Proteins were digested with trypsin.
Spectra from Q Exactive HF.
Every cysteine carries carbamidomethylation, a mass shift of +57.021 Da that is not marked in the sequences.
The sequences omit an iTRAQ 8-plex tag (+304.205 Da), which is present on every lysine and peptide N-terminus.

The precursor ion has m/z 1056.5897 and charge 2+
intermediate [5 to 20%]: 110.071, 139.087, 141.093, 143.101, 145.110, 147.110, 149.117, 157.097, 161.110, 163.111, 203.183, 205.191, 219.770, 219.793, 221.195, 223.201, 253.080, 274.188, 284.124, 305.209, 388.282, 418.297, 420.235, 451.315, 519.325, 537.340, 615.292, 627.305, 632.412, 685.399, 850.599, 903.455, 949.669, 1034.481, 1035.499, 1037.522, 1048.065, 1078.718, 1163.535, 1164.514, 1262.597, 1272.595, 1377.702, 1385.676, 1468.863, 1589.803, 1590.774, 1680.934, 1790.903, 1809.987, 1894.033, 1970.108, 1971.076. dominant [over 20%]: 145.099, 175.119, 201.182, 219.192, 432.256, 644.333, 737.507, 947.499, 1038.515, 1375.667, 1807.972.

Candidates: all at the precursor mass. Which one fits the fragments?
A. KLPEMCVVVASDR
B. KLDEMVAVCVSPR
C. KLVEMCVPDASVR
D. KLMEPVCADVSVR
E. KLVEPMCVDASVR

C

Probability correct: 99%
Fragment annotation: y1 = 175.119 | y2 = 274.188 | y4 = 432.256 | y6 = 644.333 | y9 = 1034.481 | y10 = 1163.535 | y11 = 1262.597 | y12 = 1375.667 | b1 = 737.507 | b2 = 850.599 | b3 = 949.669 | b4 = 1078.718 | b6^2 = 685.399 | b7 = 1468.863 | b9 = 1680.934 | y6-NH3 = 627.305 | p-NH3^2 = 1048.065 | internal-PDA = 284.124